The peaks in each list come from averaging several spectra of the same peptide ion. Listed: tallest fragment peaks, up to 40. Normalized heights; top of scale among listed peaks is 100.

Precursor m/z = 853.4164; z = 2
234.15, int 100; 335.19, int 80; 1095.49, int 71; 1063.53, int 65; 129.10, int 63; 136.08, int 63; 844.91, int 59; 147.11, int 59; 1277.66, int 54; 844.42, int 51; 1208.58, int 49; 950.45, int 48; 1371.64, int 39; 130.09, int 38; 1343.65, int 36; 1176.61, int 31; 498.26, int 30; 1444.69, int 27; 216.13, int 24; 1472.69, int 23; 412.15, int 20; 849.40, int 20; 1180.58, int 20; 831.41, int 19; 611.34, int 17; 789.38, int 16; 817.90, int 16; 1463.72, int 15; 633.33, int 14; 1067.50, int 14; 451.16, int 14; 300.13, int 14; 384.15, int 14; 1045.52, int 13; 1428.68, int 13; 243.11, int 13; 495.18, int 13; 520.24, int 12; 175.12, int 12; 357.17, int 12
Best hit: AGNGETILTSELYTSK plus a sodium ion in place of a proton (+21.982 Da), site not determined
Certainty: 0.99
Runners-up: -
Matched peaks:
234.15, int 100 (y2); 335.19, int 80 (y3); 1095.49, int 71 (b11); 1063.53, int 65 (y9); 129.10, int 63 (y1-H2O); 136.08, int 63 (imm Y); 844.91, int 59 (p-H2O^2 isotope); 147.11, int 59 (y1); 1277.66, int 54 (y11); 844.42, int 51 (p-H2O^2); 1208.58, int 49 (b12); 950.45, int 48 (y8); 1371.64, int 39 (b13); 130.09, int 38 (y1-NH3); 1343.65, int 36 (a13); 1176.61, int 31 (y10); 498.26, int 30 (y4); 1444.69, int 27 (a14); 216.13, int 24 (y2-H2O); 1472.69, int 23 (b14); 412.15, int 20 (b5-NH3); 849.40, int 20 (y7); 1180.58, int 20 (a12); 831.41, int 19 (unknown); 611.34, int 17 (y5); 789.38, int 16 (y14^2); 817.90, int 16 (y15^2); 1463.72, int 15 (y13); 633.33, int 14 (unknown); 1067.50, int 14 (a11); 451.16, int 14 (unknown); 300.13, int 14 (b4); 384.15, int 14 (unknown); 1045.52, int 13 (y9-H2O); 1428.68, int 13 (unknown); 243.11, int 13 (b3); 495.18, int 13 (unknown); 520.24, int 12 (unknown); 175.12, int 12 (unknown); 357.17, int 12 (unknown)

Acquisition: Sample organism: Escherichia coli. Which fragmentation method? HCD.